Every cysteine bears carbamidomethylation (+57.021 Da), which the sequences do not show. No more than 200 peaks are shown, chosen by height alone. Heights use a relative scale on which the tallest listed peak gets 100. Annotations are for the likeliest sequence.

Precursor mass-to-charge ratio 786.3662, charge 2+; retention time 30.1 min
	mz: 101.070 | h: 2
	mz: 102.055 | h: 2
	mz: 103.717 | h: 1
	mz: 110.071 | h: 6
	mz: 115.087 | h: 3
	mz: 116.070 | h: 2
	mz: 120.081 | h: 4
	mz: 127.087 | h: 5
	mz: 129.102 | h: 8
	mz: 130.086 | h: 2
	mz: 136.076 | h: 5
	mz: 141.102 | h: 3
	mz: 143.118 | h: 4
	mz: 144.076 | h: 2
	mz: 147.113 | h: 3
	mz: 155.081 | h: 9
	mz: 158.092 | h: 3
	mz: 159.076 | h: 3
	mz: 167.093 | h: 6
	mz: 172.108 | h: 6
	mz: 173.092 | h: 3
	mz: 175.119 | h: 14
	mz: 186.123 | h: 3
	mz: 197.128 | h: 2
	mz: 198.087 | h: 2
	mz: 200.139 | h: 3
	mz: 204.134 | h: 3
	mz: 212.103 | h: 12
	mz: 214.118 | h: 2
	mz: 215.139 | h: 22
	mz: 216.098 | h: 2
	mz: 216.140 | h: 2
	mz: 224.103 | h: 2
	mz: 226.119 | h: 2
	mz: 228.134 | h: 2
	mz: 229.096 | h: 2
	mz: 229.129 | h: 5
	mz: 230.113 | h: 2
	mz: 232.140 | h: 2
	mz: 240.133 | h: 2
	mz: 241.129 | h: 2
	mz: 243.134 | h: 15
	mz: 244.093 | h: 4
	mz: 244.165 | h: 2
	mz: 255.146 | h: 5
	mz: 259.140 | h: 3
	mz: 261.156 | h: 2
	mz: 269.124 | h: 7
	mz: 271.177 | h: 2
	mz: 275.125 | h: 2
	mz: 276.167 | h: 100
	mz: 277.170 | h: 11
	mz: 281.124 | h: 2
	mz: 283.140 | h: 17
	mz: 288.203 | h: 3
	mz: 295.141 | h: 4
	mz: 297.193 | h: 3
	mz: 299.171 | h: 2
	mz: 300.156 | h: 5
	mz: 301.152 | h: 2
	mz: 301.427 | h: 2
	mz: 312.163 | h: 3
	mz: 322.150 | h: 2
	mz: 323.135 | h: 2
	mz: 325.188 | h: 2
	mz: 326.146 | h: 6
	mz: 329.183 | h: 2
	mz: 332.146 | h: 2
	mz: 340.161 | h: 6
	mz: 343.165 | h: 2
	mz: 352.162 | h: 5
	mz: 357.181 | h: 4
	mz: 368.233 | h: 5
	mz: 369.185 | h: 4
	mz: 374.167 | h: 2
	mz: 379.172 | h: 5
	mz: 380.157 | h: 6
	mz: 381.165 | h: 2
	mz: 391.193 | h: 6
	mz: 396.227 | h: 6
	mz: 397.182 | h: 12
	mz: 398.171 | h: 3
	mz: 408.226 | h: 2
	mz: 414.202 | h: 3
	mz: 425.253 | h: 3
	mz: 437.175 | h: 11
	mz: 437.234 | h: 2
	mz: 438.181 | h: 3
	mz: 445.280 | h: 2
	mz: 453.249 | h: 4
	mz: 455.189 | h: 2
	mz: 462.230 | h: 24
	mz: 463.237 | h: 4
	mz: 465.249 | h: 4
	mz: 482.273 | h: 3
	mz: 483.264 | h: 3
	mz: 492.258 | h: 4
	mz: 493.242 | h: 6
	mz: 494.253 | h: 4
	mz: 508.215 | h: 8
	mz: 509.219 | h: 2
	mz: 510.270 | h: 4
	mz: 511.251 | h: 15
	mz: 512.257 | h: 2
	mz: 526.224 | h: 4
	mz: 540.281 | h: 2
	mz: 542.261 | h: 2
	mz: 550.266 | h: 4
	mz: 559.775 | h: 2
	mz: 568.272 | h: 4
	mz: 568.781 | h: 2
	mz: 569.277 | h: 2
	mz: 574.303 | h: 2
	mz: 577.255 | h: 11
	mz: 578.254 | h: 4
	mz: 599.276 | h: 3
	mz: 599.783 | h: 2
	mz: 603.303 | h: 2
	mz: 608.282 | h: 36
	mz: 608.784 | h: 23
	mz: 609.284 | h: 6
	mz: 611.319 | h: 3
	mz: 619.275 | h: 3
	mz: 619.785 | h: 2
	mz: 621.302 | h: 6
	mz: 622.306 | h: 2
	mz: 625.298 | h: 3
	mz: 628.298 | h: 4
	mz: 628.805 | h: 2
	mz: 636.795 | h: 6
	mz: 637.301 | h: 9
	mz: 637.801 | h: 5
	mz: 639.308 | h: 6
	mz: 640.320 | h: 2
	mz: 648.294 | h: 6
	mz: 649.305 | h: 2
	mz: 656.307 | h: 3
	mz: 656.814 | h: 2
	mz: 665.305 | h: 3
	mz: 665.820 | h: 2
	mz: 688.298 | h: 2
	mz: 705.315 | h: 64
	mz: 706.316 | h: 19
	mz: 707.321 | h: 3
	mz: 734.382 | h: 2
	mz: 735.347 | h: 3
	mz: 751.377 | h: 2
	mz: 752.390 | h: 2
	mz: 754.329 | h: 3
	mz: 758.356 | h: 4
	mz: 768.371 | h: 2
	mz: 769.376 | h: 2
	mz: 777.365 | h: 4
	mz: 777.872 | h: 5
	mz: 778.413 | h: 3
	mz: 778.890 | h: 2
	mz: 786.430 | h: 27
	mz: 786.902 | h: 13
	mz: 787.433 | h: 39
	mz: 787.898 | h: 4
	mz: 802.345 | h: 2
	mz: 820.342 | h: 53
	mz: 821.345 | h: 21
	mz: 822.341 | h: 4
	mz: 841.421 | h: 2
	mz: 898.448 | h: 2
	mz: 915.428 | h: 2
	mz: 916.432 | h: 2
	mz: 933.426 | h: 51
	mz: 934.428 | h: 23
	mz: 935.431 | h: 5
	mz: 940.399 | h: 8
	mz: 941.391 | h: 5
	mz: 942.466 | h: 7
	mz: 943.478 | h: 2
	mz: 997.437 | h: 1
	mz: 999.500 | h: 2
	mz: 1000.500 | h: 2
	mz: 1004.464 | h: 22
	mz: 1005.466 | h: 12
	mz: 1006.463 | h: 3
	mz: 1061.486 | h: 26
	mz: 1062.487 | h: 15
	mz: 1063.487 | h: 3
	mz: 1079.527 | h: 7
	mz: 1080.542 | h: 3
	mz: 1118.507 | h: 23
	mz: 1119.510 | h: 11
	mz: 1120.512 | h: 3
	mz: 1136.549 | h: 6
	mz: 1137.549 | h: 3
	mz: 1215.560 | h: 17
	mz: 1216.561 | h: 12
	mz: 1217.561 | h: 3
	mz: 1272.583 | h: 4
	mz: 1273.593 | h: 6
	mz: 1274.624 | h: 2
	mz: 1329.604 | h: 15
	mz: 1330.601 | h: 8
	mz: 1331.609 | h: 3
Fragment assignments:
175.119	y1
276.167	y2
391.193	y3
462.230	y4
577.255	y5
648.294	y6
705.315	y7
820.342	y8
933.426	y9
1004.464	y10
1061.486	y11
1118.507	y12
1215.560	y13
608.282	y13^2
1272.583	y14
636.795	y14^2
1329.604	y15
665.305	y15^2
243.134	b2
300.156	b3
357.181	b4
511.251	b6
568.272	b7
639.308	b8
752.390	b9
158.092	y1-NH3
259.140	y2-NH3
374.167	y3-NH3
599.276	y13-H2O^2
493.242	b6-H2O
550.266	b7-H2O
621.302	b8-H2O
734.382	b9-H2O
215.139	a2
329.183	a4
540.281	a7
777.365	precursor-H2O^2
127.087	internal GP-CO
155.081	internal GP
212.103	internal GGP
244.093	internal EGG
269.124	internal GGPG
283.140	internal PGGA
299.171	internal GGAL
396.227	internal PGGAL
102.055	Imm-E
216.140	a2 iso1
277.170	y2 iso1
463.237	y4 iso1
512.257	b6 iso1
569.277	b7 iso1
578.254	y5 iso1
599.783	y13-H2O^2 iso1
608.784	y13^2 iso1
609.284	y13^2 iso2
622.306	b8-H2O iso1
637.301	y14^2 iso1
637.801	y14^2 iso2
706.316	y7 iso1
707.321	y7 iso2
777.872	precursor-H2O^2 iso1
821.345	y8 iso1
822.341	y8 iso2
934.428	y9 iso1
935.431	y9 iso2
1005.466	y10 iso1
1006.463	y10 iso2
1062.487	y11 iso1
1063.487	y11 iso2
1119.510	y12 iso1
1120.512	y12 iso2
1216.561	y13 iso1
1217.561	y13 iso2
1273.593	y14 iso1
1330.601	y15 iso1
1331.609	y15 iso2
Likeliest peptide: LEGGPGGALDGADADTR 0.99
Modifications: none
Chemical formula: C63H102N20O27
Monoisotopic mass: 1570.7223 Da
Precursor error: -2.8 ppm
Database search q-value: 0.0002
Protein match: Estradiol 17-beta-dehydrogenase (HSD17B1, A0A5K1UDC8)
Residues: 197-213
Order not fixed by the main ion series: L1-E2

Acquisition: The sample material stems from Equus caballus. The sample: material: embryo (conceptus). Proteins were cut into peptides with trypsin. Instrument used: Q Exactive HF. Fragmentation used: HCD.